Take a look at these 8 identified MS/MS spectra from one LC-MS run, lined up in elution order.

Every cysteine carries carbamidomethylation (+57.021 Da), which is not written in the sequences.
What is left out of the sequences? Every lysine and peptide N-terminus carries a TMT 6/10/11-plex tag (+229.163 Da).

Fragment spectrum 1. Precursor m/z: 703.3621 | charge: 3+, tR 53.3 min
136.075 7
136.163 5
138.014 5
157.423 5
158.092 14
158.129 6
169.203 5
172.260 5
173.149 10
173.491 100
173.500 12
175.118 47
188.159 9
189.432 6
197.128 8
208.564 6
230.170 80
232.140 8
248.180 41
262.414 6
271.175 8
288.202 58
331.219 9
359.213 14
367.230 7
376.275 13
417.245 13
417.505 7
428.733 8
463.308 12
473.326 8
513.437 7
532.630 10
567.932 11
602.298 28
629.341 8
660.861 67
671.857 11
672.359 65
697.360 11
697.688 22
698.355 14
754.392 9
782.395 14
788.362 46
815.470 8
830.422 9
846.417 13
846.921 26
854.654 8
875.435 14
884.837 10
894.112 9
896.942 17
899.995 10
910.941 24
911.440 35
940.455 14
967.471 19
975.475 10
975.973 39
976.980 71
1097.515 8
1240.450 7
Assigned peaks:
230.170	tag ion
660.861	y_9++
288.202	y_2
175.118	y_1
788.362	b_5
911.440	b_12++ M+1
602.298	b_3
910.941	b_12++
697.688	parent-NH3+++
875.435	y_13++
359.213	b_1
158.092	y_1-NH3
846.417	b_11++
417.245	y_3
697.360	parent-H2O+++
331.219	a_1
271.175	y_2-NH3
Candidate peptides:
1. ENEADCSGLKEELR, probability 90%
Precursor neutral mass: 2107.064 Da
Stretches of unproven order: N2-E3, A4-D5, C6-E11

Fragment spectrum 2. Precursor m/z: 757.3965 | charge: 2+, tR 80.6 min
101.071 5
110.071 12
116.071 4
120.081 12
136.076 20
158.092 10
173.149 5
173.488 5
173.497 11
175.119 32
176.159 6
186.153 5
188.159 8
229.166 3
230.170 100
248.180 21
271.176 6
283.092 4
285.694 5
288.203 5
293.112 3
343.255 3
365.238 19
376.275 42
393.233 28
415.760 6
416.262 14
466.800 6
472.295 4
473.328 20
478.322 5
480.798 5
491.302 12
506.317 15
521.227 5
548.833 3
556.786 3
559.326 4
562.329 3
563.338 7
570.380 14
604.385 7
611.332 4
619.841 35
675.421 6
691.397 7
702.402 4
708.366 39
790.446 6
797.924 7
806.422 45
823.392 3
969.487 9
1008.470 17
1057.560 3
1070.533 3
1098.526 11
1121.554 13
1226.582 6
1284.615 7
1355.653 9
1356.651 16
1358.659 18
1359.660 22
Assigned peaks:
230.170	tag ion
806.422	b_5
708.366	y_5
175.119	y_1
393.233	b_1
136.076	immonium Y
365.238	a_1
1008.470	y_8
506.317	b_2
416.262	y_3
1121.554	y_9
1098.526	b_7
158.092	y_1-NH3
969.487	b_6
691.397	b_4
563.338	b_3
1226.582	b_8
271.176	y_2-NH3
101.071	immonium Q
288.203	y_2
478.322	a_2
1070.533	a_7
823.392	y_6
Candidate peptides:
1. YLGQDYEQLR, probability 99%
Precursor neutral mass: 1512.778 Da
Stretches of unproven order: none

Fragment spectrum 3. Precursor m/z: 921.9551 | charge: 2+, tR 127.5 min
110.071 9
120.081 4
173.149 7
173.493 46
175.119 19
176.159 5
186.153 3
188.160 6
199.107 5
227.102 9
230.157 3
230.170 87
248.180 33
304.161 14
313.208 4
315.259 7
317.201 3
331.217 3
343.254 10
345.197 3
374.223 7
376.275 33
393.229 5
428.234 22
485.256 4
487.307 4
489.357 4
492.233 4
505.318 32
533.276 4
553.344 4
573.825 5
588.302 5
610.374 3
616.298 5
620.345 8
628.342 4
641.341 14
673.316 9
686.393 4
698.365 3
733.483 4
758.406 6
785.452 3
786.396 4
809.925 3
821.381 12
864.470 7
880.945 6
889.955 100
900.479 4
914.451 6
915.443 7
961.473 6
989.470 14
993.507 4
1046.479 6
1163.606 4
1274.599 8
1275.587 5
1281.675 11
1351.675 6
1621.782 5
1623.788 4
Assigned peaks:
889.955	parent-CH4SO++
230.170	tag ion
376.275	y_1
505.318	y_2
428.234	b_2-CH4SO
673.316	b_5-CH4SO
1274.599	b_10-CH4SO
620.345	y_3
915.443	b_7-CH4SO
864.470	y_5
1351.675	y_10
1046.479	b_8-CH4SO
616.298	b_4-CH4SO
786.396	b_6-CH4SO
993.507	y_6
487.307	y_2-H2O
485.256	b_3-CH4SO
1163.606	y_8
492.233	b_2
Candidate peptides:
1. M[Oxidation]DGMGIEMIDEK, probability 90%
Precursor neutral mass: 1841.896 Da
Stretches of unproven order: M1-D2, G3-M4, G5-I6, M8-I9

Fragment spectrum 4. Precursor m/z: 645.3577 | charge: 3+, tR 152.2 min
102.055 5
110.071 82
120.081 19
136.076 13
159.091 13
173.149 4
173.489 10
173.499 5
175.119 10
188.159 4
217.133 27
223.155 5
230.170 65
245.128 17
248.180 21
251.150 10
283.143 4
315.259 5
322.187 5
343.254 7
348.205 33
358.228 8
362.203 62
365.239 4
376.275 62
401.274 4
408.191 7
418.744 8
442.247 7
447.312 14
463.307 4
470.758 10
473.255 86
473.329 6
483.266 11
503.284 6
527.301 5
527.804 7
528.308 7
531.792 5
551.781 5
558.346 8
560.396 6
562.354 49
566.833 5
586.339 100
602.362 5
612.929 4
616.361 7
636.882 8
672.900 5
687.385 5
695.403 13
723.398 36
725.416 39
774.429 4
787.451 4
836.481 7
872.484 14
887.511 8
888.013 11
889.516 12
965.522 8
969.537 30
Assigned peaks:
586.339	b_3
473.255	b_2
110.071	immonium H
230.170	tag ion
362.203	b_4++
376.275	y_1
562.354	y_2
725.416	y_3
723.398	b_4
969.537	y_5
217.133	int PF-CO
120.081	immonium F
245.128	int PF
872.484	y_4
695.403	a_4
159.091	immonium W
136.076	immonium Y
483.266	b_6++
251.150	int LH
558.346	a_3
358.228	b_1
418.744	b_5++
965.522	b_6
836.481	b_5
408.191	int PFY
102.055	immonium E
531.792	b_7++
223.155	int LH-CO
Candidate peptides:
1. QDLHLEPFYWK, probability 99%
Precursor neutral mass: 1933.051 Da
Stretches of unproven order: none

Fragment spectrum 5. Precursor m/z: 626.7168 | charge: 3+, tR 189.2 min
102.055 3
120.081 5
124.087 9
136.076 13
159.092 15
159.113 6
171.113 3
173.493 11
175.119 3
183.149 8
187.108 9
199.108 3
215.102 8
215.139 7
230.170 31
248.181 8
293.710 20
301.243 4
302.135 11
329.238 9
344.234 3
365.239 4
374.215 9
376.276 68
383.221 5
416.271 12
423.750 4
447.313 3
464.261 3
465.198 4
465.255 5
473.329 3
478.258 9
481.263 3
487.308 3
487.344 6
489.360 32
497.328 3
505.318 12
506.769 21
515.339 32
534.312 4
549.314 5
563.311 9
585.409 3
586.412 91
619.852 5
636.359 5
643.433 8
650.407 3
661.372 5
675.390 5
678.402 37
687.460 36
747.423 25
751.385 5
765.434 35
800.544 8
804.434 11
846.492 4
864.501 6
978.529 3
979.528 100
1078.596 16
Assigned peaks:
979.528	b_7
586.412	y_3
376.276	y_1
678.402	b_4
687.460	y_4
765.434	b_5
489.360	y_2
515.339	b_3
230.170	tag ion
747.423	b_5-H2O
293.710	y_3++
1078.596	b_8
136.076	immonium Y
416.271	b_2
302.135	int SVD
329.238	b_1
187.108	int SV
215.102	int VD
800.544	y_5
215.139	int IT
159.113	int SV-CO
864.501	b_6
487.344	a_3
846.492	b_6-H2O
301.243	a_1
465.198	int YSVD
650.407	a_4
344.234	y_4++
171.113	int TP-CO
497.328	b_3-H2O
199.108	int TP
Candidate peptides:
1. VSVYSVDVITPLK, probability 99%
Precursor neutral mass: 1877.129 Da
Stretches of unproven order: none

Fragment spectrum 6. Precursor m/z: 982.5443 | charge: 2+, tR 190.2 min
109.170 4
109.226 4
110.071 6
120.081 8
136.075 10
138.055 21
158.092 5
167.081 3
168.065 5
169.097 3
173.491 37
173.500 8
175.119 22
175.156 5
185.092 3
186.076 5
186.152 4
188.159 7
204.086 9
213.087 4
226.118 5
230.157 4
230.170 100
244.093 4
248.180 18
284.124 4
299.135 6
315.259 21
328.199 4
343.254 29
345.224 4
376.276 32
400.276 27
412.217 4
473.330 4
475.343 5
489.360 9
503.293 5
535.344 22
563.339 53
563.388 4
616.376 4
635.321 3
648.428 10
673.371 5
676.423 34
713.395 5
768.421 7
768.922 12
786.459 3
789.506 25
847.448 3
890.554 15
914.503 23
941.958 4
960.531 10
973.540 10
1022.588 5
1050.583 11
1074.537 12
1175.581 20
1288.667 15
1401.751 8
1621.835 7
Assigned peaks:
230.170	tag ion
563.339	b_3
676.423	b_4
343.254	b_1
400.276	b_2
789.506	b_5
914.503	y_9
175.119	y_1
535.344	a_3
315.259	a_1
1175.581	y_11
1288.667	y_12
890.554	b_6
1074.537	y_10
1050.583	b_7
648.428	a_4
136.075	immonium Y
973.540	parent-H2O++
1401.751	y_13
1621.835	y_15
299.135	int PSN
158.092	y_1-NH3
503.293	y_5
713.395	y_7-NH3
1022.588	a_7
345.224	y_3
412.217	int PSNL
616.376	y_6
328.199	y_3-NH3
185.092	int PS
167.081	int PS-H2O
Candidate peptides:
1. LGYILTCPSNLGTGLR, probability 99%
Precursor neutral mass: 1963.074 Da
Stretches of unproven order: P8-N10, G12-T13, G14-L15

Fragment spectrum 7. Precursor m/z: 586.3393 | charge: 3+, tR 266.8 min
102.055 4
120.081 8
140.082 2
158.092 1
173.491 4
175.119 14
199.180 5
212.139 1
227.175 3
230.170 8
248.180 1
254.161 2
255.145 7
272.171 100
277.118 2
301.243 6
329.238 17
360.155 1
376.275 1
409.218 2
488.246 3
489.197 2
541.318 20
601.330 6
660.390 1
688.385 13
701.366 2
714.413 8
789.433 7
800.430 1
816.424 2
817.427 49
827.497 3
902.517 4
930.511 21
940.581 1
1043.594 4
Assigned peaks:
272.171	y_2
817.427	b_5
930.511	b_6
541.318	b_3
329.238	b_1
175.119	y_1
688.385	b_4
120.081	immonium F
230.170	tag ion
714.413	y_6
255.145	y_2-NH3
789.433	a_5
601.330	y_5
301.243	a_1
199.180	int LL-CO
1043.594	b_7
102.055	immonium E
902.517	a_6
227.175	int LL
488.246	y_4
827.497	y_7
254.161	y_2-H2O
489.197	int PDFE
277.118	int FE
360.155	int PDF
660.390	a_4
158.092	y_1-NH3
940.581	y_8
Candidate peptides:
1. VPDFELLLLTDPR, probability 99%
Precursor neutral mass: 1755.996 Da
Stretches of unproven order: P2-D3, T10-D11

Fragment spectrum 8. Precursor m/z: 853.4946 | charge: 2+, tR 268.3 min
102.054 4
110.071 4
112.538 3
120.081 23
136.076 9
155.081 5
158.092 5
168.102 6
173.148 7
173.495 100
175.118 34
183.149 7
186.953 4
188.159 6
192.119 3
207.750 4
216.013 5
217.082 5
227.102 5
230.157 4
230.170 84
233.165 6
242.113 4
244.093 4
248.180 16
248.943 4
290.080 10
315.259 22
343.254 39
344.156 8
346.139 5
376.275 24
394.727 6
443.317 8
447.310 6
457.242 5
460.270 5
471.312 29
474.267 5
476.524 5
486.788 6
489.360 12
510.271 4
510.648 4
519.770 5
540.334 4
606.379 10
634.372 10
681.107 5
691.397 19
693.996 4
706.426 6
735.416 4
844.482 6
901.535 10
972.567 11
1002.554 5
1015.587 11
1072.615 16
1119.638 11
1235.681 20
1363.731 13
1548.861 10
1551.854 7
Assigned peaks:
230.170	tag ion
343.254	b_1
175.118	y_1
471.312	b_2
120.081	immonium F
315.259	a_1
1235.681	y_11
691.397	b_4
1072.615	y_10
1363.731	y_12
1119.638	b_8
1015.587	y_9
972.567	b_7
634.372	b_3
901.535	b_6
606.379	a_3
136.076	immonium Y
344.156	y_3-NH3
443.317	a_2
844.482	parent-H2O++
457.242	y_4-NH3
158.092	y_1-NH3
155.081	int GP
474.267	y_4
102.054	immonium E
Candidate peptides:
1. LQYGPLAFILGER, probability 99%
Precursor neutral mass: 1704.975 Da
Stretches of unproven order: P5-L6, L10-E12

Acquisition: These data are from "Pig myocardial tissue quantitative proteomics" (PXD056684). The sample originates from Sus scrofa domesticus. Experimental condition: strain: Large White; material: myocardial tissue. Proteins were digested with trypsin. The spectra come from Orbitrap Fusion, and fragmentation was by HCD.